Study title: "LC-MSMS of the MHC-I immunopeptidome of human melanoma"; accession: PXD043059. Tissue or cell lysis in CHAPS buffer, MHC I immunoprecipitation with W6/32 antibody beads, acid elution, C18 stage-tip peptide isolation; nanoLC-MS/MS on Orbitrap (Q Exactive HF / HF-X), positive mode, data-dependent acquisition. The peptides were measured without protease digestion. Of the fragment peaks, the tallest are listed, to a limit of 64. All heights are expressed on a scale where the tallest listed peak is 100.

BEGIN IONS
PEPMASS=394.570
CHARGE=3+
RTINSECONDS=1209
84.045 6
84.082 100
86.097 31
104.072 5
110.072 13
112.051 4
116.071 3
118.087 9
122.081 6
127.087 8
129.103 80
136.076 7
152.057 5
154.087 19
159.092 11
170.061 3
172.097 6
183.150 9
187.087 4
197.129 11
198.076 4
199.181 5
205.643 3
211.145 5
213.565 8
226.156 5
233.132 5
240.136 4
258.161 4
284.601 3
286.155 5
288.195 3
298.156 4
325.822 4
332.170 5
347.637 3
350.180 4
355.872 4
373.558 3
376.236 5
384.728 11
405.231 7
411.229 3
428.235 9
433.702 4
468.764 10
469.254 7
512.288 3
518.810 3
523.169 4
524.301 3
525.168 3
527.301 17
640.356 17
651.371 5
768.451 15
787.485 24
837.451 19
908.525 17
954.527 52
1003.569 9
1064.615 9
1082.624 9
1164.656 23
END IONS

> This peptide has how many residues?
Residue count: 9.

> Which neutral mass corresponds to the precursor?
Evaluating 3 × (m/z − 1.00728) gives 1180.688 Da.

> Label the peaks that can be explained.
{"y1": 118.087, "y4": 512.288, "y5": 640.356, "y6": 768.451, "y6^2+": 384.728, "y7": 954.527, "y8^2+": 527.301, "b8": 1064.615, "y7-H2O^2+": 468.764, "y7-NH3^2+": 469.254, "b2-NH3": 211.145, "b8-NH3^2+": 524.301, "Q-NH3 immonium": 84.045, "K-NH3 immonium": 84.082, "H immonium": 110.072, "W immonium": 159.092}

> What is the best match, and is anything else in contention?
- KVWKQRTHV - confident

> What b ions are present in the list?
b8.

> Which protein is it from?
NADH dehydrogenase [ubiquinone] 1 alpha subcomplex subunit 6 (NDUFA6, P56556), residues 95 to 103.